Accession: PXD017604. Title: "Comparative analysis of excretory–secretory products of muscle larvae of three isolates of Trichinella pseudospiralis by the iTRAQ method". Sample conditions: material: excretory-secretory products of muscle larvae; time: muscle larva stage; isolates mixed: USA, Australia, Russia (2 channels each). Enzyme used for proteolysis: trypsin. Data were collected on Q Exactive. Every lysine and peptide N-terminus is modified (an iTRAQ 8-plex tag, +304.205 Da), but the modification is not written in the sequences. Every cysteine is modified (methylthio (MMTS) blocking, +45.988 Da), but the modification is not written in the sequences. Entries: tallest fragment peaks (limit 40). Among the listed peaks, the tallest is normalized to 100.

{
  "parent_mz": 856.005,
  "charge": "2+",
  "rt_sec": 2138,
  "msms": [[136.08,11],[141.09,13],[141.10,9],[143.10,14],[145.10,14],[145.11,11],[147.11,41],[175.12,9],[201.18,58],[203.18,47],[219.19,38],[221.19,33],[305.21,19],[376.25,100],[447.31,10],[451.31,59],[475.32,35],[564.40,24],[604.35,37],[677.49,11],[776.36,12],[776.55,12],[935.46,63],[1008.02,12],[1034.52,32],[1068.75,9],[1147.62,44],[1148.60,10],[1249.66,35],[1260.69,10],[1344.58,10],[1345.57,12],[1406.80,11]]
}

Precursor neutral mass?
Subtract 1.00728 from the m/z and multiply the result by 2: 1709.995 Da.

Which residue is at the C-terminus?
K (lysine).

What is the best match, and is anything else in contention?
AVESEDVLIK
Assignment confidence: near certain, 99%

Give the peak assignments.
451.31 is y1, 564.40 is y2, 677.49 is y3, 776.55 is y4, 376.25 is b1, 475.32 is b2, 604.35 is b3, 935.46 is b6, 1034.52 is b7, 1147.62 is b8, 1260.69 is b9, 447.31 is a2, 305.21 is whole tag

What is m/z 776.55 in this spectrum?
m/z: 776.55 | Ion: y4 | Description: the last 4 residues (VLIK), charge 1+